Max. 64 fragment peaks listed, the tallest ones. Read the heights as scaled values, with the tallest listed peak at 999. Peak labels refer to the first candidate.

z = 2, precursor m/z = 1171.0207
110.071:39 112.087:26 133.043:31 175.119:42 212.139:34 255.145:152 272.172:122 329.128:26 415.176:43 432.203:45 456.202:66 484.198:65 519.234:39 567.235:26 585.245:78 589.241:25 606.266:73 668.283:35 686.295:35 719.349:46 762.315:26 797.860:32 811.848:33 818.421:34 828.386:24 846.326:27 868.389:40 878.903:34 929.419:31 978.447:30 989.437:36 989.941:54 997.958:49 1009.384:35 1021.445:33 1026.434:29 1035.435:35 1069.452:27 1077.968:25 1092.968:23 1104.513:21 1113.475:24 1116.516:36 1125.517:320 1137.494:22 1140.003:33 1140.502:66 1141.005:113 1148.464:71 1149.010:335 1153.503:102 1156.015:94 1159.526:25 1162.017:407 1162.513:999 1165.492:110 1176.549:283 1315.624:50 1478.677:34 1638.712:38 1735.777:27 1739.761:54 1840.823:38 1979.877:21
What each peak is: 110.071 = H immonium, 112.087 = R-NH3 immonium, 133.043 = C(cam) immonium, 175.119 = y1+, 255.145 = y2-NH3+, 272.172 = y2+, 329.128 = b3-H2O+, 415.176 = y3-NH3+, 432.203 = y3+, 456.202 = a4+, 484.198 = b4+, 519.234 = y4+, 567.235 = b5-H2O+, 585.245 = b5+, 589.241 = y5-NH3+, 606.266 = y5+, 668.283 = b6-H2O+, 686.295 = b6+, 719.349 = y6+, 762.315 = b12++, 811.848 = b13++, 818.421 = y7+, 828.386 = y13++, 846.326 = b7+, 868.389 = b14++, 878.903 = y14++, 929.419 = y15++, 978.447 = y8+, 989.437 = y16-NH3++, 989.941 = y16-NH3++ isotope, 997.958 = y16++, 1009.384 = b8+, 1026.434 = b17-H2O++, 1035.435 = b17++, 1069.452 = y17-NH3++, 1077.968 = y17++, 1137.494 = a9+, 1148.464 = b9-NH3+, 1159.526 = y10-NH3+, 1162.017 = precursor-H2O++, 1162.513 = precursor-NH3++, 1165.492 = b9+, 1176.549 = y10+, 1315.624 = y11-NH3+, 1478.677 = y12-NH3+, 1638.712 = y13-NH3+, 1735.777 = b14+, 1739.761 = y14-NH3+, 1840.823 = y15-NH3+
Sequence: VSC(cam)HTTC(cam)YRPTC(cam)VISSC(cam)PR (confidence 0.99)
Error: +1.6 ppm
Matched intensity: 74%
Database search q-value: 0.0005

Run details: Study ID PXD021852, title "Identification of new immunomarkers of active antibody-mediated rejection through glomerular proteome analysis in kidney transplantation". In terms of species, the sample is from Homo sapiens. Sample conditions: material: laser-microdissected glomeruli from FFPE kidney allograft biopsy. The proteins had been digested by trypsin. Measurements were performed with Orbitrap Fusion Lumos as the instrument.